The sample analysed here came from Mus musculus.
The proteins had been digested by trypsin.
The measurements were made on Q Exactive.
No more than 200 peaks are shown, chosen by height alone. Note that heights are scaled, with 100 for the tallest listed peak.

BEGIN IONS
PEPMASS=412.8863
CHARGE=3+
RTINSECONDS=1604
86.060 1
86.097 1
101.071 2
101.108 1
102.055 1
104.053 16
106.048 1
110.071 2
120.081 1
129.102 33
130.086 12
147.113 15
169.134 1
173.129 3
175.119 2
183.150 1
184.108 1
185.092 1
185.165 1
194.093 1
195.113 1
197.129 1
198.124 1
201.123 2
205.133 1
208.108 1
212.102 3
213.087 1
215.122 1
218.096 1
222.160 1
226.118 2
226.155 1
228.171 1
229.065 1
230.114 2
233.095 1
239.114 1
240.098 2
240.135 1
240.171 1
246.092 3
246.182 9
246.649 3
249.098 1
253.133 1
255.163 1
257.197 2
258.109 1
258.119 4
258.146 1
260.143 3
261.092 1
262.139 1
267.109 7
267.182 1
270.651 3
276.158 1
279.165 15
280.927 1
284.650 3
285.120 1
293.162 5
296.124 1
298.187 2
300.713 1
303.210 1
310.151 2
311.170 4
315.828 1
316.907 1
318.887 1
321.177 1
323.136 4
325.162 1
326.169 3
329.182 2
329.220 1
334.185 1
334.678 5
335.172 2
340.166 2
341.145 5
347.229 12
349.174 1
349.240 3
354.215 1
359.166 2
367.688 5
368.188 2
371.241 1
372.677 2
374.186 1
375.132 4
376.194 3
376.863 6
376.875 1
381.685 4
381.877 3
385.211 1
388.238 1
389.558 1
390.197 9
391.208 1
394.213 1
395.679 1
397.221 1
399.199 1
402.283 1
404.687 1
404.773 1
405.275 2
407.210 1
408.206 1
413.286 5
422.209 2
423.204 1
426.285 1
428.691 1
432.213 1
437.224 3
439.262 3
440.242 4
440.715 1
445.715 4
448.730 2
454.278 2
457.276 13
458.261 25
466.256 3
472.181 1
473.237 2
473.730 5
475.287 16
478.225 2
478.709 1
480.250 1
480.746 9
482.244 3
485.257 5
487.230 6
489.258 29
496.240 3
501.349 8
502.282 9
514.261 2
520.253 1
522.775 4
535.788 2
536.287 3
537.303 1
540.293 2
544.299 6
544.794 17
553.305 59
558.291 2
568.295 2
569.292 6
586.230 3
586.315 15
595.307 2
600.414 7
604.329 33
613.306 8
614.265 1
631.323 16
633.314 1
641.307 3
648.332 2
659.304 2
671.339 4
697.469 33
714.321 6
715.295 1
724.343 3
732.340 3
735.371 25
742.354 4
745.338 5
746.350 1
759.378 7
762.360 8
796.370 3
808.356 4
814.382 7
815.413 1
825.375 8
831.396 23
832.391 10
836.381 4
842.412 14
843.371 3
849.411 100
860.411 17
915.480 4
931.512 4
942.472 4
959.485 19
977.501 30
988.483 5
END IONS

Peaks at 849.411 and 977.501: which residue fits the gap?
The two peaks differ by 128.090; this matches lysine (K), residue mass 128.095.

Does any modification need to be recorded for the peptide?
No.

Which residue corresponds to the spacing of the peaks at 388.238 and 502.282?
The interval measures 114.044 and matches asparagine (N), residue mass 114.043.

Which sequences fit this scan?
MKKNMEQTVK
Conf.: almost certain

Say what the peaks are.
101.07: Q immonium | 101.11: K immonium | 102.06: E immonium | 104.05: M immonium | 129.10: y1-H2O+ | 130.09: y1-NH3+ | 147.11: y1+ | 173.13: internal-TV-CO | 201.12: internal-TV | 212.10: internal-QT-H2O | 218.10: internal-NM-CO | 228.17: y2-H2O+ | 230.11: internal-QT | 233.10: internal-ME-CO | 240.10: internal-EQ-H2O | 246.09: internal-NM | 246.18: y2+ | 257.20: internal-KK | 258.11: internal-EQ | 260.14: b2+ | 261.09: internal-ME | 311.17: internal-QTV-H2O | 329.18: internal-QTV | 329.22: y3-H2O+ | 347.23: y3+ | 371.24: internal-KKN | 372.68: b6-H2O++ | 374.19: internal-KNM | 375.13: internal-NME | 381.69: b6++ | 388.24: b3+ | 407.21: precursor-NH3+++ | 445.72: b7++ | 457.28: y4-H2O+ | 458.26: y4-NH3+ | 475.29: y4+ | 480.25: y8-H2O++ | 480.75: y8-NH3++ | 485.26: b4-NH3+ | 487.23: b8-H2O++ | 489.26: y8++ | 496.24: b8++ | 502.28: b4+ | 544.30: y9-H2O++ | 544.79: y9-NH3++ | 553.31: y9++ | 586.32: y5-H2O+ | 604.33: y5+ | 735.37: y6+ | 745.34: b6-NH3+ | 762.36: b6+ | 831.40: y7-H2O+ | 849.41: y7+ | 977.50: y8+

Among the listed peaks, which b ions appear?
b2, b3, b4, b6, b7 and b8.